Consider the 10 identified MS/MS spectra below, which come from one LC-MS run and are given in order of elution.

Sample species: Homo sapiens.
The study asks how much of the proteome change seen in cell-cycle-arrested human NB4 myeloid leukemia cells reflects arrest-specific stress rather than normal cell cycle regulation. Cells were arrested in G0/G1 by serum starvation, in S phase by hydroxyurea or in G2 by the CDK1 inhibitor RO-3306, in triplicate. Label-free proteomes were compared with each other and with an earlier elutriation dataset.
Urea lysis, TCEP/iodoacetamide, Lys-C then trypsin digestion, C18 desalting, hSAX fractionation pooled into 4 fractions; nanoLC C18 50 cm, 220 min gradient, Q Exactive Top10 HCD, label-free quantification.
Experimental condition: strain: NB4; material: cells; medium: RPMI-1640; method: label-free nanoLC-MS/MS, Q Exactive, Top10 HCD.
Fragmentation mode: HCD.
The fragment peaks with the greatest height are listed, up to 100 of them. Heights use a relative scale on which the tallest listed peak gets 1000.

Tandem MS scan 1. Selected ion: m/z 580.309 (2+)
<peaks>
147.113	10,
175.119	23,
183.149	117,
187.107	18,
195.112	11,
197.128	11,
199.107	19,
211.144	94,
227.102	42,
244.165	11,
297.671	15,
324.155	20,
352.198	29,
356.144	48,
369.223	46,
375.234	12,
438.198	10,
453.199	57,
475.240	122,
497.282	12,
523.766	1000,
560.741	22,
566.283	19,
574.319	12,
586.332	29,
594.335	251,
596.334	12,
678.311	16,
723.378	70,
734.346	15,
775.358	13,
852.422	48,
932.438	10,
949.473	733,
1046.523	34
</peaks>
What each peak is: 175.12 y1 +R, 369.22 y3 +PP, 497.28 y5 +GA, 594.34 y6 +P, 297.67 y6++, 723.38 y7 +E, 852.42 y8 +E, 949.47 y9 +P, 475.24 y9++, 1046.52 y10 +P, 523.77 y10++, 211.14 b2 +IP, 566.28 b5 +PEE, 352.20 y3-NH3, 932.44 y9-NH3, 183.15 a2, 195.11 internal-PP, 199.11 internal-PE-CO, 227.10 internal-PE, 324.16 internal-PPE, 356.14 internal-PEE, 453.20 internal-PPEE
Proposed peptides:
- IPPEEPGAPPR	99%

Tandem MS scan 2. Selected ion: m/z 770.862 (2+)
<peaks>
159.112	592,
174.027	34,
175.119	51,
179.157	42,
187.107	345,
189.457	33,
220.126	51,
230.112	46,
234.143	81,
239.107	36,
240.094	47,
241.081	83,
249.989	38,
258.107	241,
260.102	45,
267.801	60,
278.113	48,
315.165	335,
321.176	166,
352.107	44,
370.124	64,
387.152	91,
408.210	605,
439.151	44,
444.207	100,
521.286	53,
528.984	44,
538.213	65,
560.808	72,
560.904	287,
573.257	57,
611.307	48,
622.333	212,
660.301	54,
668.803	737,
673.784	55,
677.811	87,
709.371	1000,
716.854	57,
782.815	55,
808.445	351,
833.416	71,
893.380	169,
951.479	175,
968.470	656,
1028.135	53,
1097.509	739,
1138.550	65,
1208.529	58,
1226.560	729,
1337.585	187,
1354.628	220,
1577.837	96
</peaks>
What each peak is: 234.14 y2 +SK, 321.18 y3 +S, 408.21 y4 +S, 521.29 y5 +I, 622.33 y6 +T, 709.37 y7 +S, 808.45 y8 +V, 968.47 y9 +C(+57.02), 1097.51 y10 +E, 1226.56 y11 +E, 1354.63 y12 +Q, 677.81 y12++, 187.11 b2 +SV, 315.17 b3 +Q, 444.21 b4 +E, 573.26 b5 +E, 1208.53 y11-H2O, 1337.59 y12-NH3, 668.80 y12-H2O++, 159.11 a2, 230.11 internal-QE-CO, 258.11 internal-QE, 387.15 internal-QEE
Proposed peptides:
- SVQEEC(+57.02)VSTISSSK	99%

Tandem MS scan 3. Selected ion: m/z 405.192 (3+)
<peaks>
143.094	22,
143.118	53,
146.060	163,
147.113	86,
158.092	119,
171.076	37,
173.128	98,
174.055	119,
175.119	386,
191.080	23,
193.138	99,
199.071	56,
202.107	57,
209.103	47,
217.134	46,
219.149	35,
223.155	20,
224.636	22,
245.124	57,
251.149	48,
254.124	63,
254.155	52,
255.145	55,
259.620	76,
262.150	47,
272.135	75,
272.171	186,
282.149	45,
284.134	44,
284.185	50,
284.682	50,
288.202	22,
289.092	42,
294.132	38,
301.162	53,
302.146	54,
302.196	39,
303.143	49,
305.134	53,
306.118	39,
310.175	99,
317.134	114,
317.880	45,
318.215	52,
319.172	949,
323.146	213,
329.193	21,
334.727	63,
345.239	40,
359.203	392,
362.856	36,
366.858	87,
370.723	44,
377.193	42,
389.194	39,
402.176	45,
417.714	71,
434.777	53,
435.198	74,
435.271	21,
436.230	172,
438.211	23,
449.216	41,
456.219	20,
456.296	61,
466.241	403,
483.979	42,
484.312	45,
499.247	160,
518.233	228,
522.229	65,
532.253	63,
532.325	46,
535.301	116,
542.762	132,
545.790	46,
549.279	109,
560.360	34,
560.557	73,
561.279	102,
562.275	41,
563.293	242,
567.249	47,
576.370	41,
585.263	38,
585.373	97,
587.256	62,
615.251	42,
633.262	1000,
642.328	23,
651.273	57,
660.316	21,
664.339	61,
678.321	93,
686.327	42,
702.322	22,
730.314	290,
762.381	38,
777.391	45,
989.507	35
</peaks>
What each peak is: 175.12 y1 +R, 262.15 y2 +S, 319.17 y3 +G, 466.24 y4 +F, 563.29 y5 +P, 282.15 y5++, 678.32 y6 +D, 417.71 y7++ +R, 499.25 y8++ +Y, 542.76 y9++ +S, 651.27 b5, 158.09 y1-NH3, 245.12 y2-NH3, 301.16 y3-H2O, 302.15 y3-NH3, 449.22 y4-NH3, 199.07 b2-H2O, 518.23 b4-H2O, 259.62 b4-H2O++, 633.26 b5-H2O, 317.13 b5-H2O++, 730.31 b6-H2O, 272.14 internal-RD, 435.20 internal-YRD, 522.23 internal-SYRD, 532.25 internal-YRDP
Proposed peptides:
- ESYRDPFGSR	99%

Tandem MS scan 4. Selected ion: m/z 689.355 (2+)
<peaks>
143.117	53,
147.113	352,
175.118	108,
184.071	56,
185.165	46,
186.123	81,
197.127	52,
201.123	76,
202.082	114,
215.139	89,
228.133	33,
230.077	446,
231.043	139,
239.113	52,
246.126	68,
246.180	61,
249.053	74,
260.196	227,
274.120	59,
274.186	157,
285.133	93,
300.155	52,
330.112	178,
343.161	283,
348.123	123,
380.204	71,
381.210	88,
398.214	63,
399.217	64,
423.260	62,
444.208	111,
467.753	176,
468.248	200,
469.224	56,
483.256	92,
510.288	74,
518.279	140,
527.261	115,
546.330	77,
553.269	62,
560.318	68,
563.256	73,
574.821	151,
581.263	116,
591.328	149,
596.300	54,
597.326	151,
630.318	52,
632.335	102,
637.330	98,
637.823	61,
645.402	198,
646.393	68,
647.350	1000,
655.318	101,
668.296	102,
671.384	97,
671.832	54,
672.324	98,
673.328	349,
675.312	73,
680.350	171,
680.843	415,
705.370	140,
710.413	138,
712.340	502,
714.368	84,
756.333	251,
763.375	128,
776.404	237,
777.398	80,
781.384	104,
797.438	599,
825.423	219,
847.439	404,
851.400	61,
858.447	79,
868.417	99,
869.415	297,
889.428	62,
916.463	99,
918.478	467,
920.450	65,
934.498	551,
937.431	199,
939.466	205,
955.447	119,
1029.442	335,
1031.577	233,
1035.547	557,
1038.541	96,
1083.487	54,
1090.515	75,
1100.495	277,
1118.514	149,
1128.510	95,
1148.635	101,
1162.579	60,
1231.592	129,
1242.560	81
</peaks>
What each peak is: 147.11 y1 +K, 260.20 y2 +L, 423.26 y3 +Y, 510.29 y4 +S, 597.33 y5 +S, 710.41 y6 +L, 797.44 y7 +S, 399.22 y7++, 934.50 y8 +H, 467.75 y8++, 1035.55 y9 +T, 518.28 y9++, 1148.64 y10 +L, 574.82 y10++, 632.34 y11++ +D, 230.08 b2 +ND, 343.16 b3 +L, 444.21 b4 +T, 581.26 b5 +H, 668.30 b6 +S, 781.38 b7 +L, 868.42 b8 +S, 955.45 b9 +S, 1118.51 b10 +Y, 1231.59 b11 +L, 563.26 b5-H2O, 763.38 b7-H2O, 851.40 b8-NH3, 937.43 b9-H2O, 469.22 b9-H2O++, 1100.50 b10-H2O, 202.08 a2, 553.27 a5, 1090.52 a10, 680.35 precursor-H2O++, 680.84 precursor-NH3++, 197.13 internal-LT-H2O, 201.12 internal-SL, 215.14 internal-LT, 239.11 internal-TH
Proposed peptides:
- NDLTHSLSSYLK	99%

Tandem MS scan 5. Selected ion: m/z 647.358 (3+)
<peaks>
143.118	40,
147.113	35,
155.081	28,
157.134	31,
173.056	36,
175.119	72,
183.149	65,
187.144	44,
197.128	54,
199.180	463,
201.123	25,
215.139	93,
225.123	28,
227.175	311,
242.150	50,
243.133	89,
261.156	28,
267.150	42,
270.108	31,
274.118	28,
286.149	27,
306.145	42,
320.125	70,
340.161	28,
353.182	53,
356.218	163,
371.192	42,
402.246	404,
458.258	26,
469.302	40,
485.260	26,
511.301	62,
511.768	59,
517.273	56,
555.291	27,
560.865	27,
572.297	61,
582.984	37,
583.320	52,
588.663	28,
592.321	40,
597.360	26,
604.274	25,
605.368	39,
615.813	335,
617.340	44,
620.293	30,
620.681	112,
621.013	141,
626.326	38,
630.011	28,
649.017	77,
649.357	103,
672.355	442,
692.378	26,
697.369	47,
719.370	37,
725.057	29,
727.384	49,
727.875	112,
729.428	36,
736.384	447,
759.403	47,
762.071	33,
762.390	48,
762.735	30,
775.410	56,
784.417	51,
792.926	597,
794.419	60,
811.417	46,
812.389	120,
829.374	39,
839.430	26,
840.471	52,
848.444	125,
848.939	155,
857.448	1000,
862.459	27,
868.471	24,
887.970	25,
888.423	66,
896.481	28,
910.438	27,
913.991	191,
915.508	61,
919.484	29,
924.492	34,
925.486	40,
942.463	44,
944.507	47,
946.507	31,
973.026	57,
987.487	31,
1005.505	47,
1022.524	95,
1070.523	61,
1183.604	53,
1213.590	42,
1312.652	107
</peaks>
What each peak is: 175.12 y1 +R, 402.25 y4 +AGV, 517.27 y5 +D, 759.40 y7 +LE, 915.51 y8 +R, 458.26 y8++, 572.30 y10++ +NN, 615.81 y11++ +S, 672.36 y12++ +I, 736.38 y13++ +Q, 792.93 y14++ +L, 857.45 y15++ +E, 913.99 y16++ +L, 227.18 b2 +LL, 356.22 b3 +E, 469.30 b4 +L, 597.36 b5 +Q, 1213.59 y11-NH3, 727.38 y13-H2O++, 727.88 y13-NH3++, 784.42 y14-NH3++, 848.44 y15-H2O++, 848.94 y15-NH3++, 199.18 a2, 201.12 internal-IS, 215.14 internal-LE-CO, 225.12 internal-LE-H2O, 242.15 internal-LQ, 243.13 internal-LE, 353.18 internal-ELQ-H2O, 371.19 internal-ELQ
Proposed peptides:
- LLELQISNNRLEDAGVR	99%

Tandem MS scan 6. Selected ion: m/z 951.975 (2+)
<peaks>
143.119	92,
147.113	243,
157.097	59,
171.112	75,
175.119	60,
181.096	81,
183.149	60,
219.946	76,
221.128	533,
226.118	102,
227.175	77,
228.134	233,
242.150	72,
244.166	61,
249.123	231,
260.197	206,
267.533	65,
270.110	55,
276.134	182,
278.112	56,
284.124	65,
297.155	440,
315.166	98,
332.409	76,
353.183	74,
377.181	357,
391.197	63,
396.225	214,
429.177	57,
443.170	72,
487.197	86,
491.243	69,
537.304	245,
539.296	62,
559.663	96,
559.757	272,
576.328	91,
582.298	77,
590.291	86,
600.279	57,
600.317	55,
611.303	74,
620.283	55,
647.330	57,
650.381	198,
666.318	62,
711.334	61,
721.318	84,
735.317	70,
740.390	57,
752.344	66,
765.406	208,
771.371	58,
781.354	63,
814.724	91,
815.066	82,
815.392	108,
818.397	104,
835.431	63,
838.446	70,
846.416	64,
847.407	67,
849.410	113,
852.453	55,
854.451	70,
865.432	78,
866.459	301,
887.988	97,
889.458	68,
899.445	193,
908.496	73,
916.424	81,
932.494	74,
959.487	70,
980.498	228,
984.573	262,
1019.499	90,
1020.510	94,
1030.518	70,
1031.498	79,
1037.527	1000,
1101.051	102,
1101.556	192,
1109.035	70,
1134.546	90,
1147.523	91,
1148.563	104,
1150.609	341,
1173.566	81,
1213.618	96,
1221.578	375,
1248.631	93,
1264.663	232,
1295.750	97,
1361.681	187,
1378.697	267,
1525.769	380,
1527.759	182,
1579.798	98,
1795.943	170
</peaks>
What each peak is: 147.11 y1 +K, 260.20 y2 +I, 537.30 y4 +NY, 650.38 y5 +I, 765.41 y6 +D, 866.46 y7 +T, 980.50 y8 +N, 1037.53 y9 +G, 1150.61 y10 +L, 1264.66 y11 +N, 1378.70 y12 +N, 1525.77 y13 +F, 249.12 b2 +TF, 377.18 b3 +Q, 752.34 b6 +FNN, 865.43 b7 +L, 1019.50 y9-H2O, 1020.51 y9-NH3, 1361.68 y12-NH3, 818.40 y14-H2O++, 620.28 b5-H2O, 735.32 b6-NH3, 847.41 b7-H2O, 221.13 a2, 143.12 internal-LG-CO, 171.11 internal-LG, 228.13 internal-NL, 276.13 internal-FQ, 278.11 internal-NY, 391.20 internal-INY
Proposed peptides:
- TFQFNNLGNTDINYIK via the M+1 peak	90%

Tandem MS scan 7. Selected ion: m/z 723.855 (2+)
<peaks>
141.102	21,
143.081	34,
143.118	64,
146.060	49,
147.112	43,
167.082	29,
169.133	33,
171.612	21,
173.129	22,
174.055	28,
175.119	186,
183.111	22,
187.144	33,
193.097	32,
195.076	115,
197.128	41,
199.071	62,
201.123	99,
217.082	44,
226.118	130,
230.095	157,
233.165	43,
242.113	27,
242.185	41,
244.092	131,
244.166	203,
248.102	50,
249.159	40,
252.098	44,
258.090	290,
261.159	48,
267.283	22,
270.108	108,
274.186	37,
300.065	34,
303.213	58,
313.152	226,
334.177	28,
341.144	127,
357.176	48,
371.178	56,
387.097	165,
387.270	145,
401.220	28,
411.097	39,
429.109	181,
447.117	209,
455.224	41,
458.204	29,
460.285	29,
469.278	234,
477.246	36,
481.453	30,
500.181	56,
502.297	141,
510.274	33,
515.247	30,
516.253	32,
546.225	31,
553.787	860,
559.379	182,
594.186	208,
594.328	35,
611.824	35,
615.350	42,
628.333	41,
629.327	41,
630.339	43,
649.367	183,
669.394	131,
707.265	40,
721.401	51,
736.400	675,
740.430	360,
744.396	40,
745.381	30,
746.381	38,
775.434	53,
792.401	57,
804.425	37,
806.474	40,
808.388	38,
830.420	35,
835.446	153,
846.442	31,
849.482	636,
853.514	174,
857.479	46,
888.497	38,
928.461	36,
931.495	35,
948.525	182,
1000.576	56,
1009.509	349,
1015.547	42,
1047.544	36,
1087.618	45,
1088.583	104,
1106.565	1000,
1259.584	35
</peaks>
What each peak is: 175.12 y1 +R, 274.19 y2 +V, 387.27 y3 +I, 502.30 y4 +D, 649.37 y5 +F, 736.40 y6 +S, 849.48 y7 +L, 1009.51 y8 +C(+57.02), 1106.57 y9 +P, 553.79 y9++, 270.11 b3 +(-17.03)-QTG, 341.14 b4 +A, 195.08 b2-H2O, 252.10 b3-H2O, 242.11 a3, 313.15 a4, 173.13 internal-LS-CO, 183.11 internal-LS-H2O, 201.12 internal-LS, 226.12 internal-GAP, 230.10 internal-PC(+57.02)-CO, 258.09 internal-PC(+57.02), 458.20 internal-PC(+57.02)LS
Proposed peptides:
- (-17.03)-QTGAPC(+57.02)LSFDIVR	99%

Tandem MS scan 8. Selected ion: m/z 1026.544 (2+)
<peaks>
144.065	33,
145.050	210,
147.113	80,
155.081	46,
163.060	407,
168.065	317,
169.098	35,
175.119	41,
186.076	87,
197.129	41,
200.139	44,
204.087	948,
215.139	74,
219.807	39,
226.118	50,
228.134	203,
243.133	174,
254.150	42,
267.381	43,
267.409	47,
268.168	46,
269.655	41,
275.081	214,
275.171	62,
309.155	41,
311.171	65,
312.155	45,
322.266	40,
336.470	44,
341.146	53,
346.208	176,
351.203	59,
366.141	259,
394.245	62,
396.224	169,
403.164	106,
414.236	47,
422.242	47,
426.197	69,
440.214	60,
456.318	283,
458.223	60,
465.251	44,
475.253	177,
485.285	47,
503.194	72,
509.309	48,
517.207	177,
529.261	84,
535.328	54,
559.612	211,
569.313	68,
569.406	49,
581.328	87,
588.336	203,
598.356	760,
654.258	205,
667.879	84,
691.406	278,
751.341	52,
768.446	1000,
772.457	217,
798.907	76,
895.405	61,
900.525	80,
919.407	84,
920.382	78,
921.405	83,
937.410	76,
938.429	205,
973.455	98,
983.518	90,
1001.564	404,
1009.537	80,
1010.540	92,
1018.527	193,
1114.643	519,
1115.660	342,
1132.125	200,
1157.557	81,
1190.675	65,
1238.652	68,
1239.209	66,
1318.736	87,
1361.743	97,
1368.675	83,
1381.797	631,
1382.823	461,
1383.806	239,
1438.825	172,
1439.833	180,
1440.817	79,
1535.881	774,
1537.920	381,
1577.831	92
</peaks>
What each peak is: 147.11 y1 +K, 275.17 y3 +GA, 346.21 y4 +A, 475.25 y5 +E, 588.34 y6 +L, 772.46 y8 +AL, 900.53 y9 +Q, 1001.56 y10 +T, 1114.64 y11 +L, 1381.80 y14 +PGI, 691.41 y14++, 1438.83 y15 +G, 1535.88 y16 +P, 768.45 y16++, 243.13 b2 +LE, 403.16 b3 +C(+57.02), 517.21 b4 +N, 938.43 b9, 1577.83 b15, 200.14 y2-H2O, 458.22 y5-NH3, 654.26 b6-NH3, 921.41 b9-NH3, 215.14 a2, 268.17 internal-PGI, 309.16 internal-PGPG, 414.24 internal-LTQA, 422.24 internal-PGPGI, 1439.83 y15 iso1
Proposed peptides:
- LEC(+57.02)NPGPGILTQALLEAGAK	99%

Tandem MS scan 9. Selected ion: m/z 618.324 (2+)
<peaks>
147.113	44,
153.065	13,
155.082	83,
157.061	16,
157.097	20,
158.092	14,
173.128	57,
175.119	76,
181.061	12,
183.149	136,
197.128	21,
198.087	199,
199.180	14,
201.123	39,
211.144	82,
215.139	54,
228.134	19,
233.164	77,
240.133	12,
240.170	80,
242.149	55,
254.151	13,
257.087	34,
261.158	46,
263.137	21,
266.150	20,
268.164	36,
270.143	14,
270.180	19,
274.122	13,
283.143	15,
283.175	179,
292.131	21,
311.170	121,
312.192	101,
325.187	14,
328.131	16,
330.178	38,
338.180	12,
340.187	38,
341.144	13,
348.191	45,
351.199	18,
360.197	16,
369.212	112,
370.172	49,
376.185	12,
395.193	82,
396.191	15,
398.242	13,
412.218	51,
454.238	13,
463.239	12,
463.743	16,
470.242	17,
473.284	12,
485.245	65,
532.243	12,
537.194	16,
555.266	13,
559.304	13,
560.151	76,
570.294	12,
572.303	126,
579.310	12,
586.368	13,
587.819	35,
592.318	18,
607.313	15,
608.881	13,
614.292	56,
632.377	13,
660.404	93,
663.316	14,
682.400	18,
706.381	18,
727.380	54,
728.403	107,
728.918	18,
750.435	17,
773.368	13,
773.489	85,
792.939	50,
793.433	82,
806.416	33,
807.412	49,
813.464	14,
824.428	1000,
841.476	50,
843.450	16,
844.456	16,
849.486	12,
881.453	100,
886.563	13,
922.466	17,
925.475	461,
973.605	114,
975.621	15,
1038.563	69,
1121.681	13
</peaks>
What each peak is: 175.12 y1 +R, 338.18 y2 +Y, 485.25 y3 +F, 614.29 y4 +E, 727.38 y5 +L, 824.43 y6 +P, 925.48 y7 +T, 463.24 y7++, 1038.56 y8 +I, 198.09 b2 +(+43.01)-GP, 311.17 b3 +I, 412.22 b4 +T, 158.09 y1-NH3, 806.42 y6-H2O, 454.24 y7-H2O++, 559.30 y9-H2O++, 283.18 a3, 183.15 internal-PI-CO, 197.13 internal-IT-H2O, 211.14 internal-PI, 215.14 internal-IT, 312.19 internal-PIT, 340.19 internal-PLE
Proposed peptides:
- (+43.01)-GPITPLEFYR	99%

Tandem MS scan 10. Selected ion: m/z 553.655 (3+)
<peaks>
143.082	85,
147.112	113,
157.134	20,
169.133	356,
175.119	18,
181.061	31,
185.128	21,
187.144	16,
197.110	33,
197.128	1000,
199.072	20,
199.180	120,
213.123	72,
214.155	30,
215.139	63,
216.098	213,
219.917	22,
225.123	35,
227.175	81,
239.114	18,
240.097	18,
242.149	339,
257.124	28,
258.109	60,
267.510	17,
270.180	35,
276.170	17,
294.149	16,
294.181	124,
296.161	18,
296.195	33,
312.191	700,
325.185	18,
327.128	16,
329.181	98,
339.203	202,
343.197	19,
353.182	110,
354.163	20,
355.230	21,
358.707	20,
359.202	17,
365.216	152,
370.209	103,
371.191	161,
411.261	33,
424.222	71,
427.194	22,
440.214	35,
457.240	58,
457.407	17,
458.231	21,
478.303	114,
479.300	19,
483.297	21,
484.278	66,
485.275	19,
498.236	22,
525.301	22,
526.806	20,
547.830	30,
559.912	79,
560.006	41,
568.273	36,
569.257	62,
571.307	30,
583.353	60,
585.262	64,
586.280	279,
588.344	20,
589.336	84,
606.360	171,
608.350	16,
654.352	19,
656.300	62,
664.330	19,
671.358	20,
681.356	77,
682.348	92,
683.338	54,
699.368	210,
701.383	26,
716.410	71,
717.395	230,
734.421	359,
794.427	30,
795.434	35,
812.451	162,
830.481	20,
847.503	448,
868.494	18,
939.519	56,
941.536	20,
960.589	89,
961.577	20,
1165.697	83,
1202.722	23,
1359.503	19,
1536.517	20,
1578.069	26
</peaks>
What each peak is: 147.11 y1 +K, 294.18 y2 +F, 365.22 y3 +A, 478.30 y4 +I, 606.36 y5 +Q, 734.42 y6 +Q, 847.50 y7 +L, 960.59 y8 +I, 1202.72 y10 +EL, 216.10 b2 +SQ, 329.18 b3 +L, 457.24 b4 +Q, 586.28 b5 +E, 699.37 b6 +L, 812.45 b7 +I, 276.17 y2-H2O, 589.34 y5-NH3, 717.40 y6-NH3, 359.20 y6-NH3++, 830.48 y7-NH3, 199.07 b2-NH3, 440.21 b4-NH3, 568.27 b5-H2O, 569.26 b5-NH3, 681.36 b6-H2O, 682.35 b6-NH3, 353.18 internal-LQE-H2O, 370.21 internal-QLQ, 371.19 internal-LQE, 484.28 internal-LQEL
Proposed peptides:
- SQLQELILQQIAFK	99%